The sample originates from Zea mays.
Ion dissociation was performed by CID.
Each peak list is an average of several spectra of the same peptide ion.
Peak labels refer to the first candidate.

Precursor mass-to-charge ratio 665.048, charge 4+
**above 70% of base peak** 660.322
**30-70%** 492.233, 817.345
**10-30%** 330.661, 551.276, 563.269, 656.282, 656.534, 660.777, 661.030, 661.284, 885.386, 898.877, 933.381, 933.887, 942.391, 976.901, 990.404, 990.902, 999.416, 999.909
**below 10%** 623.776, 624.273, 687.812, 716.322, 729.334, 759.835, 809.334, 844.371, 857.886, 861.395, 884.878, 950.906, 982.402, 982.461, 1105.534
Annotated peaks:
  330.661 y6++
  492.233 y4
  563.269 y5
  623.776 b10++
  624.273 b10++ M+1
  660.322 y6
  660.777 parent-NH3++++
  661.030 parent-NH3++++ M+1
  661.284 parent-NH3++++ M+2
  687.812 b11++
  716.322 b12++
  759.835 b13++
  817.345 b14++
  844.371 y8-NH3
  861.395 y8
  898.877 b15++
  933.381 b16-H2O++
  933.887 b16-NH3++
  942.391 b16++
  990.404 b17-H2O++
  990.902 b17-NH3++
  999.416 b17++
  999.909 b17++ M+1
Interpretation: SYYTHVMHNLQGSDYSNPATSER - 0.90
Modified residues: none | Chemical formula: C113H165N33O40S | Calculated mass: 2656.1612 Da | Matched intensity: 76%